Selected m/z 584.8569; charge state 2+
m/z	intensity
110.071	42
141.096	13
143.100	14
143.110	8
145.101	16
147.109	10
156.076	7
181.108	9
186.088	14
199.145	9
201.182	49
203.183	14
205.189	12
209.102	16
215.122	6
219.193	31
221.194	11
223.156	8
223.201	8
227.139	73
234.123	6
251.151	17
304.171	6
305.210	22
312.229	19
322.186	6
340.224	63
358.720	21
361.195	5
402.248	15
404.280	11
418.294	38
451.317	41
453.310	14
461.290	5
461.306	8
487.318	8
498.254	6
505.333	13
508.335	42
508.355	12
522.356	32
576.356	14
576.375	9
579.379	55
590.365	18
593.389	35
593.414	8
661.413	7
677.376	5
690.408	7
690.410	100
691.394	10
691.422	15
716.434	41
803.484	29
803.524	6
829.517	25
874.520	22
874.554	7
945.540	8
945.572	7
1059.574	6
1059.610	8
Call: (+42.01)-ALILHAGK(+304.21)
Est. probability: 0.99
Chemical formula: C47[13C]7H93N14[15N]O13
Theoretical neutral mass: 1167.7282 Da
Error: -24.8 ppm
Intensity explained: 42%
Bond coverage: 6 of 7
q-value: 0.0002
Order not fixed by the main ion series: A1-L2
Peak assignments: [(110.071, "immonium H"), (199.145, "a(2)"), (227.139, "b(2)"), (305.210, "whole tag"), (312.229, "a(3)"), (322.186, "internal-LHA"), (340.224, "b(3)"), (358.720, "y(4)++"), (451.317, "y(1)"), (453.310, "b(4)"), (508.335, "y(2)"), (576.356, "prec-NH3++"), (579.379, "y(3)"), (590.365, "b(5)"), (661.413, "b(6)"), (716.434, "y(4)"), (829.517, "y(5)")]

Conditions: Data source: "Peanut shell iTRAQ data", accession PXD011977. The sample was prepared from Arachis hypogaea. The sample: run type: fraction series; material: shell; extract: high-pH reversed-phase peptide fraction; itraq channels: mixed treatment conditions. Proteins were proteolysed with trypsin. Note that the instrument was TripleTOF 5600.